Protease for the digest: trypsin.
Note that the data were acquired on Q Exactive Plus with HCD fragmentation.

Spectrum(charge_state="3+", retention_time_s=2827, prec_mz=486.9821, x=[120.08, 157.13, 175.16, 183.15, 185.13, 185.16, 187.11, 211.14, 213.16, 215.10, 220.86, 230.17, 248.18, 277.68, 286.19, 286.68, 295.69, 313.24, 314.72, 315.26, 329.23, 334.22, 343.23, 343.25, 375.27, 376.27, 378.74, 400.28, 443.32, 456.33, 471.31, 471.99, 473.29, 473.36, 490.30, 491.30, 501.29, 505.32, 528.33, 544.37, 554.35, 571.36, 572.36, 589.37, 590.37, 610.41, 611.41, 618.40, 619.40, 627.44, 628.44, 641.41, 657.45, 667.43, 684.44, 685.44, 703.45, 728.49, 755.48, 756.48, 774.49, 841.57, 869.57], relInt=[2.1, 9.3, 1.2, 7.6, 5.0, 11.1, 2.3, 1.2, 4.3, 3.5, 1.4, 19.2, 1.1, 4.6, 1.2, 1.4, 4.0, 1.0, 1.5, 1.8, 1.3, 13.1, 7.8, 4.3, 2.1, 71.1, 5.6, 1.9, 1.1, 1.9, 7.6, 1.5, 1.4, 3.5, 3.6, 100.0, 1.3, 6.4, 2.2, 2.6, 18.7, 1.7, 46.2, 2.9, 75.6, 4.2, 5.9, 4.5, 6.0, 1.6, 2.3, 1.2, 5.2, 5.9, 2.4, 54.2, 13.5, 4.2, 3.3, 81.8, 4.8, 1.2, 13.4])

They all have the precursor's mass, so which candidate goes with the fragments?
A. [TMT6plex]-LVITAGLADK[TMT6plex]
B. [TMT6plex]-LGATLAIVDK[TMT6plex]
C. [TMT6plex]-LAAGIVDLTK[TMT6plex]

The answer is B, [TMT6plex]-LGATLAIVDK[TMT6plex]. b and y ion matches: 3 for A, 13 for B and 2 for C.

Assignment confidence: almost certain, 99%
Peaks accounted for: 157.13 [int LA-CO], 185.13 [int LA], 185.16 [int IV-CO], 187.11 [int VD-CO], 213.16 [int IV], 215.10 [int VD], 230.17 [tag ion], 286.68 [y3-H2O++], 295.69 [y3++], 315.26 [a1], 343.23 [y4-H2O++], 343.25 [b1], 376.27 [y1], 378.74 [y5-H2O++], 400.28 [b2], 443.32 [a3], 471.31 [b3], 473.29 [y2-H2O], 491.30 [y2], 544.37 [a4], 554.35 [b4-H2O], 572.36 [b4], 590.37 [y3], 657.45 [a5], 667.43 [b5-H2O], 685.44 [b5], 703.45 [y4], 728.49 [a6], 756.48 [b6], 774.49 [y5], 841.57 [a7], 869.57 [b7]